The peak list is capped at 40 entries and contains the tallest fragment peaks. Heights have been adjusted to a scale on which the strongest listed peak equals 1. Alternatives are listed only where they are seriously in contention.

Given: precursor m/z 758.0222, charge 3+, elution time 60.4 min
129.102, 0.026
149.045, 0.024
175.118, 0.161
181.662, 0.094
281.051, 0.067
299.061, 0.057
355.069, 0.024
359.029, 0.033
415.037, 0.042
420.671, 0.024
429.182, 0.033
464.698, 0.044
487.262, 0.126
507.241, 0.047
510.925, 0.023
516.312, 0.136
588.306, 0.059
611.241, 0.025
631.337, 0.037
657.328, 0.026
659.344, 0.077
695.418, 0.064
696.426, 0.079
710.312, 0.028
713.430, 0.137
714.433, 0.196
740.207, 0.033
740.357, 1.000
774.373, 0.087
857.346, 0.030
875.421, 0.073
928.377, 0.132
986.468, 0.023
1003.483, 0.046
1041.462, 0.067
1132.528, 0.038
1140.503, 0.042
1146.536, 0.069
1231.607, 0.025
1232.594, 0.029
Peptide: TQDHEVM[Oxidation]AIVEQTDATPSQR
Confidence: confident
Modified residues: oxidation on M7 | Formula: C92H150N28O37S | Monoisotopic mass: 2271.0437 Da | Precursor error: +0.5 ppm | Intensity explained: 32% | Bond coverage: 13 of 19 | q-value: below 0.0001 | Protein: Bifunctional protein GlmU (glmU, P9WMN3) | Position in protein: 156-175 | Protein's organism: Mycobacterium tuberculosis | Residues the ladder does not order: T1-E5, P17-Q19
Annotation: y1 (175.118) | y4 (487.262) | y5 (588.306) | y6 (659.344) | y7 (774.373) | y8 (875.421) | y9 (1003.483) | y10 (1132.528) | y11 (1231.607) | b5 (611.241) | b6 (710.312) | b7 (857.346) | b7^2 (429.182) | b8 (928.377) | b8^2 (464.698) | b9 (1041.462) | y9-NH3 (986.468) | b7-NH3^2 (420.671)

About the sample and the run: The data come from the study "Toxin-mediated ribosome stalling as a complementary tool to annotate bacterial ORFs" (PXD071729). Species of origin: Mycobacterium tuberculosis H37Rv. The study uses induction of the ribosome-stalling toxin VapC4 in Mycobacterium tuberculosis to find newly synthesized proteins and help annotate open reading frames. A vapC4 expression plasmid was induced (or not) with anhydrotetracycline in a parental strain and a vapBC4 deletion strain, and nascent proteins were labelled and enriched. Digestion protease: trypsin. Source instrument: Orbitrap Eclipse.